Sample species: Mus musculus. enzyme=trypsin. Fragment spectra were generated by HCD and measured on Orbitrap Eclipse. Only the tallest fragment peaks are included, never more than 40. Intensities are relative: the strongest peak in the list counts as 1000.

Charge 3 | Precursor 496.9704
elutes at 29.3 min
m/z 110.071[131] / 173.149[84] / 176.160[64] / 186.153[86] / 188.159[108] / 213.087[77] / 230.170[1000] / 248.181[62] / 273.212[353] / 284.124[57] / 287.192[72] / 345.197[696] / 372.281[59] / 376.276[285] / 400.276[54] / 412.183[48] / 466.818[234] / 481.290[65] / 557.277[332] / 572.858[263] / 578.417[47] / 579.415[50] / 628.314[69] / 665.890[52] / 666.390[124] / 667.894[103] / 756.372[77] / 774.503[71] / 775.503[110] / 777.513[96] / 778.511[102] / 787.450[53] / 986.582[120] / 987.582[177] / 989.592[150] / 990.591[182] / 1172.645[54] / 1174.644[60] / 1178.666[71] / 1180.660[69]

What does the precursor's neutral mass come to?
By the relation M = (m/z − 1.00728) × 3, M is 1487.889 Da.

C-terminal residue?
K, that is, lysine.

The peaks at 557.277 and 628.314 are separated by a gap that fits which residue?
They sit 71.037 apart, and that matches alanine (A) (residue mass 71.037).

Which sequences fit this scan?
[TMT6plex]-DPDAQK[TMT6plex]K[TMT6plex]
Assignment confidence: 99%
Lower-ranked matches: none

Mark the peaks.
376.276 y1
466.818 y4(2+)
572.858 y6(2+)
345.197 b1
557.277 b3
628.314 b4
756.372 b5
284.124 internal-PDA
412.183 internal-PDAQ
230.170 cleaved tag